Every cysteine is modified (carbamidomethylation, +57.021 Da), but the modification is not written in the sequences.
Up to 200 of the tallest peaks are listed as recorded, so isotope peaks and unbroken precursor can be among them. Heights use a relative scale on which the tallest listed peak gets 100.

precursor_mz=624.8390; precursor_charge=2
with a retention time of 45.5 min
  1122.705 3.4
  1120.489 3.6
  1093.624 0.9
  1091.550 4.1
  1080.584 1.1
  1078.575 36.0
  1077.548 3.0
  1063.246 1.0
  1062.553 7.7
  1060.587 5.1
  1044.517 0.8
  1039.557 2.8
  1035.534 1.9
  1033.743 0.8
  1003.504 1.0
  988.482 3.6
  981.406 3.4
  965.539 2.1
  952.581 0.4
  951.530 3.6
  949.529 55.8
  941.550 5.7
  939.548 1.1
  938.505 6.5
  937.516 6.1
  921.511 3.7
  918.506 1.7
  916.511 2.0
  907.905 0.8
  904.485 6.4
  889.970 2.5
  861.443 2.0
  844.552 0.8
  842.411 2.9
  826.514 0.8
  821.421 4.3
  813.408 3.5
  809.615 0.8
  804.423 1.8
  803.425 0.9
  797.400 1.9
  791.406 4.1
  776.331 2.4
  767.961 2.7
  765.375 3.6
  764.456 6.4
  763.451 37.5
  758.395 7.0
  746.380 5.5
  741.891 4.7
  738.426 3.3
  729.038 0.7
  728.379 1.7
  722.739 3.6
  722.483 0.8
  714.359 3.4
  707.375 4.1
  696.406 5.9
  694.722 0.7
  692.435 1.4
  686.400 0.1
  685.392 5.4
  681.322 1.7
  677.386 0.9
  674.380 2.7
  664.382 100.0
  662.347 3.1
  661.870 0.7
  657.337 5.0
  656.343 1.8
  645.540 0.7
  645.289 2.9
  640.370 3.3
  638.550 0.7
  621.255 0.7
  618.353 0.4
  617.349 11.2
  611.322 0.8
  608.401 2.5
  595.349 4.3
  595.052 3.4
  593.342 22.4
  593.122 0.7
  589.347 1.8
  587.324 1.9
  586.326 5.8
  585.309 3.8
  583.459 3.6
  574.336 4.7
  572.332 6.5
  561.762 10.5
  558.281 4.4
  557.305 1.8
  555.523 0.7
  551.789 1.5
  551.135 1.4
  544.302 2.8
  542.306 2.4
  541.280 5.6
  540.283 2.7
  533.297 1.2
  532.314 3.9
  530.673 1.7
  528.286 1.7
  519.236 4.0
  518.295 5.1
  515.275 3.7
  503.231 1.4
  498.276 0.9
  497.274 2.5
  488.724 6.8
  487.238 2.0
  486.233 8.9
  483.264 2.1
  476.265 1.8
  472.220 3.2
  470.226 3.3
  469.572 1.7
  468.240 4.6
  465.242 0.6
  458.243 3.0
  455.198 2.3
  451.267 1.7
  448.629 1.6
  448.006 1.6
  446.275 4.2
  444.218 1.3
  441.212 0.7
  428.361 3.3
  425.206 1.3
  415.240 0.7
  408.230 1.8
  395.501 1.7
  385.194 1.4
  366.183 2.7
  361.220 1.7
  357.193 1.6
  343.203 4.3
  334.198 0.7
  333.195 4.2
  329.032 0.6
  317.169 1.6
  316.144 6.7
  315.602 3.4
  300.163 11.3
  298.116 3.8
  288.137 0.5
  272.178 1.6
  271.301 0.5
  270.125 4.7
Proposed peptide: WALDVAFLWK
P(correct): 0.90
Formula: C64H89N13O13
Theoretical neutral mass: 1247.6703 Da
Precursor error: -5.5 ppm
Intensity explained: 30%
Backbone bonds with an ion: 5 of 9
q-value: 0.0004
Species: Homo sapiens
Stretches of unproven order: W1-D4, W9-K10
Ion assignments: 333.195 is y2; 334.198 is y2 isotope; 446.275 is y3; 458.243 is a4; 486.233 is b4; 487.238 is b4 isotope; 557.305 is a5; 585.309 is b5; 593.342 is y4; 656.343 is b6; 664.382 is y5; 763.451 is y6; 764.456 is y6 isotope; 803.425 is b7; 861.443 is y7-NH3; 916.511 is b8

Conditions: The material is from Homo sapiens. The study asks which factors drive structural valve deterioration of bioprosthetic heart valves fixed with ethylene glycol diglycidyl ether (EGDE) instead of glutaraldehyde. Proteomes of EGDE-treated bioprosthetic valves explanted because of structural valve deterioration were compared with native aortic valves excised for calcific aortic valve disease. Proteins were proteolysed with trypsin. Instrument used: maXis.